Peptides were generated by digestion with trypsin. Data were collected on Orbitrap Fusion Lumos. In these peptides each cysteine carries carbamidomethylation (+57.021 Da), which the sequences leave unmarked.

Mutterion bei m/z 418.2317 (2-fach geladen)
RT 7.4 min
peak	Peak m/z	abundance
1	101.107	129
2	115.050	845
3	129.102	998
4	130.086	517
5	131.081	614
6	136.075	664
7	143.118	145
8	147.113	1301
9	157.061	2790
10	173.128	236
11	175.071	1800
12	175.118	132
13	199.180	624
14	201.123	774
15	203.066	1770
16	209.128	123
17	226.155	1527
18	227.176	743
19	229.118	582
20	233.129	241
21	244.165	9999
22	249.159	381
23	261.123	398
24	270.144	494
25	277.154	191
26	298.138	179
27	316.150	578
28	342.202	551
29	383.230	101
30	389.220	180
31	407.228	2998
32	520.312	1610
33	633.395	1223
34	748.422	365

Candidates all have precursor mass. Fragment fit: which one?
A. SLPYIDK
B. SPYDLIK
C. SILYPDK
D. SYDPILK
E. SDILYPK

E
Ion types: b and y; matched: 3 for A, 2 for B, 3 for C, 2 for D and 8 for E.

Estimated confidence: 99%
Fragment ions:
imm K	101.107
y1-H2O	129.102
y1-NH3	130.086
imm Y	136.075
y1	147.113
a2	175.071
internal IL-CO	199.180
internal DI-CO	201.123
b2	203.066
y2-H2O	226.155
internal IL	227.176
internal DI	229.118
internal YP-CO	233.129
y2	244.165
internal LY-CO	249.159
internal YP	261.123
internal LY	277.154
b3-H2O	298.138
b3	316.150
internal DIL	342.202
y3-H2O	389.220
y3	407.228
y4	520.312
y5	633.395
y6	748.422